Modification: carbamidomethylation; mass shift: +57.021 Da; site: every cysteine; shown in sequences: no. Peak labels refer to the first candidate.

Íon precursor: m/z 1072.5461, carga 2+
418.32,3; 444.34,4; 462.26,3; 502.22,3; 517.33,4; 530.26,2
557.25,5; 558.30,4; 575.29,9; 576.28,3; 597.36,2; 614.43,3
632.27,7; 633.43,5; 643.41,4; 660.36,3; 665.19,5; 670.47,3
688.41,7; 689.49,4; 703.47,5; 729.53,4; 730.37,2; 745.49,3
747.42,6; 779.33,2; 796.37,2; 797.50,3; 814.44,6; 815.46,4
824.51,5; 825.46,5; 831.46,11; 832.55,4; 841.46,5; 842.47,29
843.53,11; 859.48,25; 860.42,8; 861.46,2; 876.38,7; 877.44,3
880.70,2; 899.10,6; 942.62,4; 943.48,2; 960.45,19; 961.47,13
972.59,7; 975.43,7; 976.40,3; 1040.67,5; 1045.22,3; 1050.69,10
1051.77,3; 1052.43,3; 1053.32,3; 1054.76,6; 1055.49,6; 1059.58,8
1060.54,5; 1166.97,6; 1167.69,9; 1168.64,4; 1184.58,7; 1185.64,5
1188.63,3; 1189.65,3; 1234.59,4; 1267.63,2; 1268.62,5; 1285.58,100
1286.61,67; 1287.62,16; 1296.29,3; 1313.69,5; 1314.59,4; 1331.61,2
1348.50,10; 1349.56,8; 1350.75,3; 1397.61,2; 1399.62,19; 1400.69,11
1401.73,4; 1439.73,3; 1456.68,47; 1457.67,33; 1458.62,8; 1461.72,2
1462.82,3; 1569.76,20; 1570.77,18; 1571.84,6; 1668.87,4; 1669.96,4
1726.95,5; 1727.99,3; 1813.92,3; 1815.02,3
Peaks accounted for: 418.32 y4, 517.33 y5, 530.26 y10²⁺, 557.25 b5-H2O, 575.29 b5, 576.28 b5 isotope, 632.27 y6, 660.36 a6, 670.47 b6-H2O, 688.41 b6, 689.49 b6 isotope, 703.47 y7, 745.49 b7, 831.46 y8 or a8, 841.46 b8-H2O, 842.47 b8-NH3, 843.53 b8-NH3 isotope, 859.48 b8, 860.42 b8 isotope, 960.45 y9, 961.47 y9 isotope, 1059.58 y10, 1060.54 y10 isotope, 1167.69 b11-NH3, 1168.64 b11-NH3 isotope, 1184.58 b11, 1185.64 b11 isotope, 1188.63 y11, 1189.65 y11 isotope, 1267.63 y12-H2O, 1268.62 y12-NH3, 1285.58 y12, 1286.61 y12 isotope, 1313.69 b12, 1314.59 b12 isotope, 1399.62 y13, 1400.69 y13 isotope, 1439.73 y14-NH3, 1456.68 y14, 1457.67 y14 isotope, 1569.76 y15, 1570.77 y15 isotope, 1668.87 y16, 1669.96 y16 isotope, 1726.95 b16, 1727.99 b16 isotope, 1813.92 b17, 1815.02 b17 isotope
Call: ISFQVLGNPEVEQADVSSPK (very high, 99%)
Modifications: none; Formula: C94H150N24O33; Monoisotopic mass: 2143.0797 Da; Error: -1.0 ppm; Intensity explained: 71%; Cleavages seen: 14 of 19; Protein's organism: Magallana gigas; Stretches of unproven order: I1-Q4, S18-K20

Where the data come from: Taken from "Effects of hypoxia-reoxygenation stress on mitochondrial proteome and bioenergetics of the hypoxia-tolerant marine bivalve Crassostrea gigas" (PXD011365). Biological source: Magallana gigas. Sample details: material: gill mitochondria; extract: phosphoprotein-enriched mitochondrial proteins. The protein sample was treated with trypsin for digestion. Fragment tolerance: 0.5 m/z.